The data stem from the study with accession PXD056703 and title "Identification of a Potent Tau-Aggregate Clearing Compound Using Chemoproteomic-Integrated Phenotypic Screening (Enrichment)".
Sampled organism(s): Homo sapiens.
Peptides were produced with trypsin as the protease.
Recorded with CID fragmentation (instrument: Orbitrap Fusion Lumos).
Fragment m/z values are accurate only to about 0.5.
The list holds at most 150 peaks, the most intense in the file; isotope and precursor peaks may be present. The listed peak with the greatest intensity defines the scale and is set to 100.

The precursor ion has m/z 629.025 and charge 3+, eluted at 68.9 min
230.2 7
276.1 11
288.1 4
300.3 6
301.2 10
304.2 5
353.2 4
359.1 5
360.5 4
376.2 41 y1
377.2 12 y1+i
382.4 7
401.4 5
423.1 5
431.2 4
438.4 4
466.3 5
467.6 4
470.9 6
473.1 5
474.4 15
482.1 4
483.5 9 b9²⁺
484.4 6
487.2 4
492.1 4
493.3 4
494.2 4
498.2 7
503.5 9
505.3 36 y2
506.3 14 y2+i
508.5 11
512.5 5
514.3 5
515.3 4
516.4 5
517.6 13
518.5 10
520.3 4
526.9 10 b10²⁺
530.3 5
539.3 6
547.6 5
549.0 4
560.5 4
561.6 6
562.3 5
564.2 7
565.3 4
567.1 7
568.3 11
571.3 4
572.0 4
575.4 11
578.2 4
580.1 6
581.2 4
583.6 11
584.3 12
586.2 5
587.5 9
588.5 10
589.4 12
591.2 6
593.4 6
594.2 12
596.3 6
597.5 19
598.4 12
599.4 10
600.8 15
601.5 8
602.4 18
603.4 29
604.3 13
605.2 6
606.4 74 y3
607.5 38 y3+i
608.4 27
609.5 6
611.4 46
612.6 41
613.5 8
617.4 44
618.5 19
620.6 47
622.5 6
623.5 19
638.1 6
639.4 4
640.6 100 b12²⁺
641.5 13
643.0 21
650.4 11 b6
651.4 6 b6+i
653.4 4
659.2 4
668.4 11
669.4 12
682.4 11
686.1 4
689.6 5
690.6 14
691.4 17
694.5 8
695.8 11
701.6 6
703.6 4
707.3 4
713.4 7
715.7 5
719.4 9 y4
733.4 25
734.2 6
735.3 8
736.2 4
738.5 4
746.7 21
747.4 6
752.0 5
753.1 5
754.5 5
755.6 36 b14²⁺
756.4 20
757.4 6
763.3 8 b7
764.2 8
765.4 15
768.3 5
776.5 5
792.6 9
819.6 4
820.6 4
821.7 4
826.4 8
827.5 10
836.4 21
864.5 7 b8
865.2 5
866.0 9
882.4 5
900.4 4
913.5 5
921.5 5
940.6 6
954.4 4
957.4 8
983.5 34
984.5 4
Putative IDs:
* HSNVVILTTSNITEK(tmt), 0.99
Mods: a TMT 6/10/11-plex tag on K15 | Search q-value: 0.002 | Source protein: Pachytene checkpoint protein 2 homolog (TRIP13, Q15645) | Location: 290-304 | Taxon: Homo sapiens